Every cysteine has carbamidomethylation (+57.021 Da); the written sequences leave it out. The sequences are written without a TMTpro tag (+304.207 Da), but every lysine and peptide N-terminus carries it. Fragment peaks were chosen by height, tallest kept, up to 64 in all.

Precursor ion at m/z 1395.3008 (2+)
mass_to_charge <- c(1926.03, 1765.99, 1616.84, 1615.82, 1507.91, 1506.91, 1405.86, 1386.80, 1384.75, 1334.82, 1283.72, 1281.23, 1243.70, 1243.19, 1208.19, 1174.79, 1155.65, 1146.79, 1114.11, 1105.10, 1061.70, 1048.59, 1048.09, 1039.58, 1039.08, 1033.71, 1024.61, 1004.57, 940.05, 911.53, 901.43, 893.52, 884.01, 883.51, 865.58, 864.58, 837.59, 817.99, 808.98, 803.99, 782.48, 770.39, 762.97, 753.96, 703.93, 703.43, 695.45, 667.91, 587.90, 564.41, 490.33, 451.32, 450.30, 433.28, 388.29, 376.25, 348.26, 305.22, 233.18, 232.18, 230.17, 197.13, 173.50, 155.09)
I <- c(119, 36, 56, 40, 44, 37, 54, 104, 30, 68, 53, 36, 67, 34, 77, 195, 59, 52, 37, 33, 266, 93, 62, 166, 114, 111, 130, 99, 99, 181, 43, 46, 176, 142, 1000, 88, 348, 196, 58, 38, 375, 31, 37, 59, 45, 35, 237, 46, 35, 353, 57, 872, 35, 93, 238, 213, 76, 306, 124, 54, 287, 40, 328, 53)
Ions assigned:
  451.32 y1 +K
  564.41 y2 +I
  695.45 y3 +M
  782.48 y4 +S
  911.53 y5 +E
  1024.61 y6 +L
  1155.65 y7 +M
  1283.72 y8 +Q
  1384.75 y9 +T
  1615.82 y11 +CA
  376.25 b1 +A
  433.28 b2 +G
  865.58 b3 +K
  1061.70 b5 +PV
  1174.79 b6 +I
  1334.82 b7 +C
  1405.86 b8 +A
  703.43 b8^2
  1506.91 b9 +T
  753.96 b9^2
  817.99 b10^2 +Q
  883.51 b11^2 +M
  940.05 b12^2 +L
  1004.57 b13^2 +E
  1048.09 b14^2 +S
  893.52 y5-H2O
  808.98 b10-H2O^2
  1039.08 b14-H2O^2
  1039.58 b14-NH3^2
  1105.10 b15-NH3^2
  348.26 a1
  837.59 a3
  1033.71 a5
  1146.79 a6
  1386.80 prec-NH3^2
  197.13 internal PV
  490.33 internal GK
  305.22 tag ion
  703.93 b8^2 13C
  884.01 b11^2 13C
  1048.59 b14^2 13C
  1507.91 b9 13C
  1616.84 y11 13C
Best candidate: AGKPVICATQMLESMIK
Probability correct: 0.99
Other possibilities: nothing close
Modified residues: only the fixed ones | Elemental formula: C104[13C]21H216N24[15N]6O33S3 | Intensity explained: 79% | Bonds covered: 15 of 16 | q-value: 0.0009 | Protein: Pyruvate kinase PKM (Pkm, P52480) | Position in protein: 320-336 | Taxon: Mus musculus | Neutral mass: 2788.587 Da

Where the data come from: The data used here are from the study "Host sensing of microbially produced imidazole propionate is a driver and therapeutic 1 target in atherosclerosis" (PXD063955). Organism(s): Mus musculus. The peptides come from proteins digested with trypsin. Setup: Orbitrap Fusion, HCD.